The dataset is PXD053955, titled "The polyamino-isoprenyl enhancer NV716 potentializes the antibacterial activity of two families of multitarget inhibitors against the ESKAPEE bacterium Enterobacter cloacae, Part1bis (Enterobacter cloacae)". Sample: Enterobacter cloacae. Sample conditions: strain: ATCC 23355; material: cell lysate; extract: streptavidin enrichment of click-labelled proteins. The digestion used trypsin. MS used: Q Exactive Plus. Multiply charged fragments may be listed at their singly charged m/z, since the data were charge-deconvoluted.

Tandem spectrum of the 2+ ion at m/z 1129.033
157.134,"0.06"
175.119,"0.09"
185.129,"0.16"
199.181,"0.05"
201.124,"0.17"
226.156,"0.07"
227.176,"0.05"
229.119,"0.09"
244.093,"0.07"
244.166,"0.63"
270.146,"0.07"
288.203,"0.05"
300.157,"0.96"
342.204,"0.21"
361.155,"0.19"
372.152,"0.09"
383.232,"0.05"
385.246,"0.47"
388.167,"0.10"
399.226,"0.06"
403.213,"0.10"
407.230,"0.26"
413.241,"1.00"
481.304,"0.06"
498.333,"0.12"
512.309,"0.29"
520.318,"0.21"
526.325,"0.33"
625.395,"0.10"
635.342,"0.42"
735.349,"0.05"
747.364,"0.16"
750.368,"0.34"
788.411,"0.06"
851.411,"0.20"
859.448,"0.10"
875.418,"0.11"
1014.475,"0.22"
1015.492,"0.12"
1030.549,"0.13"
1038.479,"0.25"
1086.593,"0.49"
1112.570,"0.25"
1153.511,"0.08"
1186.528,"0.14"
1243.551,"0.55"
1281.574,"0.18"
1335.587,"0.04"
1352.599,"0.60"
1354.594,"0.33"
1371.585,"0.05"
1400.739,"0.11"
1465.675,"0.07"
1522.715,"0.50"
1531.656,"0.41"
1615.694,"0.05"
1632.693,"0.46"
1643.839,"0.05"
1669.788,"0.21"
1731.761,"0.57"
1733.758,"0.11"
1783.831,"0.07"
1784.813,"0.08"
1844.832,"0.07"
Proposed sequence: SIC[Carbamidomethyl]LNFGIAQDYQGQC[Carbamidomethyl]NLR
Posterior probability: 0.99
Formula: C95H149N29O31S2 | Intensity explained: 21% | Order taken from the database: S1-I2, G14-N17
Assigned peaks: y11 at 1352.599; y13 at 1522.715; y8 at 1038.479; y14 at 1669.788; b3 at 361.155; y10 at 1281.574; b2 at 201.124; y6 at 747.364; y7 at 875.418; int. C[Carbamidomethyl]LN at 388.167; y1 at 175.119; y9 at 1153.511; y12 at 1465.675; y15 at 1783.831; b6 at 735.349; y2 at 288.203; y11-NH3 at 1335.587